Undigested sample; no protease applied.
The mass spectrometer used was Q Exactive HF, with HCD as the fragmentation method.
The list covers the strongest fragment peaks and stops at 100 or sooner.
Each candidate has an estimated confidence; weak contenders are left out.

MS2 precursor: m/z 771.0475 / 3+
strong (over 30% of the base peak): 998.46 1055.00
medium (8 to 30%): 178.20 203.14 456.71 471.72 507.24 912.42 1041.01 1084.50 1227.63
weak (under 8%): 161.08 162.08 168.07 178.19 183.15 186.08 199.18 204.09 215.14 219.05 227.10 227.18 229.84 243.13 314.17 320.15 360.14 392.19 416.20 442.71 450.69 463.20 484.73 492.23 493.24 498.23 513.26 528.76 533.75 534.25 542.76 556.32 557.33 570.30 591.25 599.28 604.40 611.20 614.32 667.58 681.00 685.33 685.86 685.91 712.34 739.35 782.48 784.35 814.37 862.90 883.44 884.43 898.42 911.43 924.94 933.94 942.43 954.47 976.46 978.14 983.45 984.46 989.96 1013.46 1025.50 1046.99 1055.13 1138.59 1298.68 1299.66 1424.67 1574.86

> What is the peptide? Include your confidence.
ALGRGDDEQAAPESGRNAAELIA
Reliability: 99%

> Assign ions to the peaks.
internal LI-28	199.18
y2	203.14
internal EL-28	215.14
internal PE	227.10
internal LI	227.18
internal EL	243.13
internal AEL	314.17
b9-17(2+)	463.20
b9(2+)	471.72
b10-18(2+)	498.23
b10(2+)	507.24
b11-18(2+)	533.75
b11(2+)	542.76
b6	570.30
y12(2+)	614.32
b7	685.33
b8	814.37
b17(2+)	862.90
b18(2+)	898.42
b19-18(2+)	924.94
b19(2+)	933.94
b9	942.43
b20(2+)	998.46
b10	1013.46
b21(2+)	1055.00
b11	1084.50
y12	1227.63
y13	1298.68

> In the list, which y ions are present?
y2, y12 and y13.

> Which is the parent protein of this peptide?
spermidine synthase (LOC112279130, A9RFU9), residues 2 to 24.